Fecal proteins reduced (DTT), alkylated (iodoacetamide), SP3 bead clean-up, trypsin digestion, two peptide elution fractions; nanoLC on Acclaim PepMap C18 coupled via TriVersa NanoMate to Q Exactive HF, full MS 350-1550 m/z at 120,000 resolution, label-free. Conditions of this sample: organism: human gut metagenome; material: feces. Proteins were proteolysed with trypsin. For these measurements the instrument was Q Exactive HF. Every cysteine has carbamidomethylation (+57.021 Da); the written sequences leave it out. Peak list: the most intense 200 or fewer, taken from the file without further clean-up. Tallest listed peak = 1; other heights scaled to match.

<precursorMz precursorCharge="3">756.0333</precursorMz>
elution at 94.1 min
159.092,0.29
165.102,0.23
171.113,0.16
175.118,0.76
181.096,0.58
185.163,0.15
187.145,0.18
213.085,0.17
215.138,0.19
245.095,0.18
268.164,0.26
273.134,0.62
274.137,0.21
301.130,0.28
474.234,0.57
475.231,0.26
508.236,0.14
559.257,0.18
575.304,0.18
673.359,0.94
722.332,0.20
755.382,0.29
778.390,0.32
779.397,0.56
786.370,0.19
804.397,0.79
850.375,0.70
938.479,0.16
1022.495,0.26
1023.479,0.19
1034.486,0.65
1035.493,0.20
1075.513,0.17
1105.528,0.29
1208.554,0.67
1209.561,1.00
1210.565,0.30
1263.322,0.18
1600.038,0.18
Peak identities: 175.118 y(1); 673.359 y(6); 804.397 y(7); 474.234 y(8)++; 1034.486 y(9); 1105.528 y(10); 245.095 b(2); 559.257 b(6); 850.375 b(8); 181.096 b(2)-CH4SO; 171.113 int AV; 187.145 int TL-CO; 215.138 int TL; 1035.493 y(9) isotope
Rank 1: M(ox)PSAVGYQPTLASE(me)MGALQER
Confidence in the match: 75%
Runners-up: MP(ox)SAVGYQPTLASE(me)MGALQER (prob. 15%)